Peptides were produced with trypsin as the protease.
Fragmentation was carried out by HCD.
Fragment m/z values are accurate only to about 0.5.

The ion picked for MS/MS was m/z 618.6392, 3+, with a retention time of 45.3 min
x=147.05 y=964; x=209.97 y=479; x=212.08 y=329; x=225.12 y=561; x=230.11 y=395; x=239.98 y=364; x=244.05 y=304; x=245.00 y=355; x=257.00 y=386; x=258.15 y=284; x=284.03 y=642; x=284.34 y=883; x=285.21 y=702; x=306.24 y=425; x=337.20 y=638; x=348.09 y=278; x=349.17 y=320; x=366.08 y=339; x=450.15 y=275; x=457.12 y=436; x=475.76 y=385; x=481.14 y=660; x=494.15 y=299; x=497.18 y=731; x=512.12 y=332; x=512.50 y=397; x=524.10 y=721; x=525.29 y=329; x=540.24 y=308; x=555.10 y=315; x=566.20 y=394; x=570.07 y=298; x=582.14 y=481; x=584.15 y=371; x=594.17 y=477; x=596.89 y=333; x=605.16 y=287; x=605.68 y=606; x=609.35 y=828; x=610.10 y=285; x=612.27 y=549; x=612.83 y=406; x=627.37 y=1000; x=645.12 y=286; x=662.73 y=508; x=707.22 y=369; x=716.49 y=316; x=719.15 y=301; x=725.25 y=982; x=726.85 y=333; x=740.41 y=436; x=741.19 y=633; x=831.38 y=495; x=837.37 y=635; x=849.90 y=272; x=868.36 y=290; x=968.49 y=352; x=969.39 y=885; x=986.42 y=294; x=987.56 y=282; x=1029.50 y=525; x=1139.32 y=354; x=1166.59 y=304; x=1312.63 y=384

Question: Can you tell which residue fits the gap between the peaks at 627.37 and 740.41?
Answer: Here the gap is 113.04, a match for leucine or isoleucine (L/I) with its residue mass of 113.08.

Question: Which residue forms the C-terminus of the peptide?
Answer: K, that is, lysine.

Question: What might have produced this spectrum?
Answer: QEFHSLEDKLDLDHK
Posterior probability: 99%

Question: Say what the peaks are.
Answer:
627.37  y(5)
147.05  y(1)
284.34  y(2)
740.41  y(6)
612.83  precursor-H2O³⁺
512.50  y(4)
230.11  a(2)
1312.63  y(11)
494.15  b(8)²⁺ or y(4)-H2O
570.07  b(14)³⁺ or y(14)-H2O³⁺
986.42  b(8)
868.36  y(7)
605.16  b(10)-H2O²⁺ or y(10)-NH3²⁺
610.10  y(5)-NH3

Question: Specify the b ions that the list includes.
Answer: b8.

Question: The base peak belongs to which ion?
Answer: The signal at m/z 627.37 is annotated y(5): the last 5 residues (DLDHK), charge 1+.

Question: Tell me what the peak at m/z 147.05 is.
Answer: m/z 147.05 is assigned as y(1), that is, the last residue (K), charge 1+.